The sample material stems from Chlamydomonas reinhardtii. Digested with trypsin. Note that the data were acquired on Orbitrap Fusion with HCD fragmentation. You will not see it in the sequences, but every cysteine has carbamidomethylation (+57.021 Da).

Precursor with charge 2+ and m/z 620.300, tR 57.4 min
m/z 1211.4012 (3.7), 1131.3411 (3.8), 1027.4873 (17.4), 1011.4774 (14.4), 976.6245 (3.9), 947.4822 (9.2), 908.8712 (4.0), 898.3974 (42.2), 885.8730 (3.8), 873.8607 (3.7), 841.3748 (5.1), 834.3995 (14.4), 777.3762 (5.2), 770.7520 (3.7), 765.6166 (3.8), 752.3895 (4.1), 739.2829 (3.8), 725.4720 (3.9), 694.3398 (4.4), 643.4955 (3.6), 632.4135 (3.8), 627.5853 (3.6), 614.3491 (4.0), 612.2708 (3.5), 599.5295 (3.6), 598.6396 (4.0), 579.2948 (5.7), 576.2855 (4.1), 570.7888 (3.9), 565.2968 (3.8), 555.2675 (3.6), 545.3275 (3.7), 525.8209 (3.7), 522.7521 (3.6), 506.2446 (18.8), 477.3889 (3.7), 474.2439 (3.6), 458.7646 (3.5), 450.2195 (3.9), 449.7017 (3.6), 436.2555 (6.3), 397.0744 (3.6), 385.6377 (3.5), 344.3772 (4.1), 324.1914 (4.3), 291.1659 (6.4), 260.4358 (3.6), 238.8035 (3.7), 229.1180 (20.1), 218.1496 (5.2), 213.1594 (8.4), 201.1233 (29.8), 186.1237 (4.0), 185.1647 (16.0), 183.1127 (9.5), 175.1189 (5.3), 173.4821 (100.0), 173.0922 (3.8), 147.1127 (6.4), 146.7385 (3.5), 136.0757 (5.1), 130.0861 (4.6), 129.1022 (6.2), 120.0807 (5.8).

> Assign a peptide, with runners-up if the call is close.
EVIGM(ox)EEFAAK
Match confidence: 0.99

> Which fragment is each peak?
y1 (147.11), y2 (218.15), y4 (436.26), y5 (565.30), y6 (694.34), y7 (841.37), y8 (898.40), y8++ (449.70), y9 (1011.48), y9++ (506.24), b2 (229.12), y1-H2O (129.10), y1-NH3 (130.09), y7-CH4SO (777.38), y8-CH4SO (834.40), y9-CH4SO (947.48), y9-CH4SO++ (474.24), b3-H2O (324.19), a2 (201.12), imm. F (120.08)